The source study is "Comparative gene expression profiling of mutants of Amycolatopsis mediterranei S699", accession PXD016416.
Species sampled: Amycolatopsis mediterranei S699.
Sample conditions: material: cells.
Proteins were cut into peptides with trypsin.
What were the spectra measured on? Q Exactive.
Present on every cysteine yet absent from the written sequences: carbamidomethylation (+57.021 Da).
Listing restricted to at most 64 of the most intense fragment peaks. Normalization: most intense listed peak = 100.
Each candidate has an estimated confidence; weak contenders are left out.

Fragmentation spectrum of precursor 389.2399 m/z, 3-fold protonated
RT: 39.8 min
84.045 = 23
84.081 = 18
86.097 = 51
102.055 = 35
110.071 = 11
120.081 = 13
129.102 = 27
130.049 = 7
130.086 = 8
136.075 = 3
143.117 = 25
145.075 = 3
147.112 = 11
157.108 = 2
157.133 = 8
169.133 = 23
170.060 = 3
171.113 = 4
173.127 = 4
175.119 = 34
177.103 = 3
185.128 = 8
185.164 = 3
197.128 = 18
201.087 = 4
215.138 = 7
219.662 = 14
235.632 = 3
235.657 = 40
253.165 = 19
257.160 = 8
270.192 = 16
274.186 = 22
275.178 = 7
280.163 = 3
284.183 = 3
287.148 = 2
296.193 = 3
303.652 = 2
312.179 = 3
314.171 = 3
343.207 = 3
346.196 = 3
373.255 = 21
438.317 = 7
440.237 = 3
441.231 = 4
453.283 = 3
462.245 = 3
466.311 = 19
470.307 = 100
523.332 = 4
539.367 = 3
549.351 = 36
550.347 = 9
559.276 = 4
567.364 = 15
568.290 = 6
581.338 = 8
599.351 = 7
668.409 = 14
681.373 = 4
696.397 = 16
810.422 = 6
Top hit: LRPVTEPVVR (near certain, 99%)
Modified residues: none
Calculated monoisotopic mass: 1164.6979 Da
Mass error: -0.0 ppm
Bond coverage: 7 of 9
From protein: Cell division protein SepF (sepF, A0A9R0NVQ4)
Protein positions: 93-102
Protein's organism: Amycolatopsis mediterranei
Annotated peaks:
mz,ion
84.045,Imm-E-H2O
86.097,Imm-L/I
102.055,Imm-E
157.108,y1-H2O
169.133,internal PV-CO
175.119,y1
197.128,internal PV
235.657,y4^2+
253.165,b2-NH3
257.160,y2-NH3
270.192,b2
274.186,y2
275.178,b5-H2O^2+
284.183,b5^2+
373.255,y3
438.317,a4
453.283,y4-NH3
466.311,b4
470.307,y4
539.367,a5
549.351,b5-H2O
567.364,b5
581.338,y5-H2O
599.351,y5
668.409,a6
696.397,b6